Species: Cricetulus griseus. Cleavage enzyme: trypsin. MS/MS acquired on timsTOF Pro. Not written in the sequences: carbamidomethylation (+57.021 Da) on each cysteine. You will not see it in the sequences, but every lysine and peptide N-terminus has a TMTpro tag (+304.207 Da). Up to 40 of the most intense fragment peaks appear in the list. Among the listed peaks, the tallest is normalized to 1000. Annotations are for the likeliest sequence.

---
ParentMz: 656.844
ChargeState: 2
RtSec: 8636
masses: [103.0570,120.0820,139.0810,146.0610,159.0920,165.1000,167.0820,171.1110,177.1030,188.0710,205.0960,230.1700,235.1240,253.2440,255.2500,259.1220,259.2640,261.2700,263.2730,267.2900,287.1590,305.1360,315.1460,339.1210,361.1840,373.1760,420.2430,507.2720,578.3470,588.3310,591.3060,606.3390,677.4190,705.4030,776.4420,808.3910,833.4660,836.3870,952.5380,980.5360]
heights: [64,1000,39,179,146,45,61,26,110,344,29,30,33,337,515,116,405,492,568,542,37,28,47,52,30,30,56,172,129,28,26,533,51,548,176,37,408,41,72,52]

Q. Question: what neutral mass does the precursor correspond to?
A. Neutral mass = 2 × (m/z − 1.00728) = 1311.673 Da.

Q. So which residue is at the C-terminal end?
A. Tryptophan, i.e. W.

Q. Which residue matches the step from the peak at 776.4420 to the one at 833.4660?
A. The spacing comes out at 57.0240. That corresponds to glycine (G), residue mass 57.0215.

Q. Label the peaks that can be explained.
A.
mz,ion
205.10,y1+ +W
420.24,b1+ +D
507.27,b2+ +S
606.34,b3+ +V
705.40,b4+ +V
776.44,b5+ +A
833.47,b6+ +G
980.54,b7+ +F
315.15,y2-H2O+
588.33,b3-H2O+
578.35,a3+
952.54,a7+
171.11,internal-VA
120.08,F immonium
159.09,W immonium

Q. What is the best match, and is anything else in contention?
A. DSVVAGFQW
Estimated probability: 99%

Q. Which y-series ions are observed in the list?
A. y1.

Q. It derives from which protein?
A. Elongation factor 2 (EEF2, P09445), residues 677 to 685 (not unique: other genes encoding it, 3).